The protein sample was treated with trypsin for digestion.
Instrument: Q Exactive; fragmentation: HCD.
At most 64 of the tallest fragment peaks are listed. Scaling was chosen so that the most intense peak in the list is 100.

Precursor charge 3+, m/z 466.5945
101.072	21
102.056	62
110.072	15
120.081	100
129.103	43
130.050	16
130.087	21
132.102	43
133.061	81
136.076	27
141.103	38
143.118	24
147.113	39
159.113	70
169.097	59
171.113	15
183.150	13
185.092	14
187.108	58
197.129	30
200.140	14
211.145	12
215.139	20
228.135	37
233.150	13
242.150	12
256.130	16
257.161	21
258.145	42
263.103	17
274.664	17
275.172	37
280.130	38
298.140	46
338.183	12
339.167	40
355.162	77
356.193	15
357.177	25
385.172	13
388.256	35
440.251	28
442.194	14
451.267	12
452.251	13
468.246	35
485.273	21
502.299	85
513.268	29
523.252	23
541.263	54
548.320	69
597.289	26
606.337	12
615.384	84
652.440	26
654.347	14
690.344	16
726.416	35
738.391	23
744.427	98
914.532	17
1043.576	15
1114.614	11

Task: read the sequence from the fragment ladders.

Precursor m/z 466.5945, charge 3+, neutral mass 1396.762 Da.

y series (read from the C-terminus; start 19.018, water plus a proton):
y1 147.113: +128.095 = K
y2 275.172: +128.059 = Q
y3 388.256: +113.084 = L/I
y4 502.299: +114.043 = N
y5 615.384: +113.085 = L/I
y6 744.427: +129.043 = E
y8 914.532: +170.105 = a mass that would fit A + V, or G + L/I
y9 1043.576: +129.044 = E
y10 1114.614: +71.038 = A
How far from the last y ion to MH+? 283.15 = residues left unassigned

b ladder from the N-terminus, baseline proton = 1.007:
b2 187.108: +186.101 = a mass that would fit S + V
b? 541.263: +354.155 = residues left unassigned
b? 654.347: +113.084 = L/I

Across the two ladders, b 187.108 to the complement of y 1114.614: 97.05 = P
Across the two ladders, b 541.263 to the complement of y 914.532: 57.02 = G

These steps get as far as <gap 186.101>PAEGLELNLQK, leaving the gaps open. Leu and Ile weigh the same, so both are written L.

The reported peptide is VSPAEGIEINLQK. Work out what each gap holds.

VS accounts for the 186.101 gap (calc. 186.100).
Total: 1396.756 Da calculated, 1396.762 Da from the precursor.

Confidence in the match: secure
Fragment matches:
  147.113 y1
  275.172 y2
  388.256 y3
  502.299 y4
  615.384 y5
  744.427 y6
  914.532 y8
  1043.576 y9
  1114.614 y10
  606.337 y11++
  187.108 b2
  541.263 b6
  654.347 b7
  129.103 y1-H2O
  130.087 y1-NH3
  257.161 y2-H2O
  258.145 y2-NH3
  485.273 y4-NH3
  726.416 y6-H2O
  169.097 b2-H2O
  523.252 b6-H2O
  159.113 a2
  513.268 a6
  256.130 internal SPA
  280.130 internal PAE-H2O
  298.140 internal PAE
  339.167 internal EIN-H2O
  355.162 internal PAEG
  356.193 internal NLQ
  357.177 internal EIN
  385.172 internal SPAE
  468.246 internal PAEGI
  597.289 internal PAEGIE
  101.072 imm. Q
  102.056 imm. E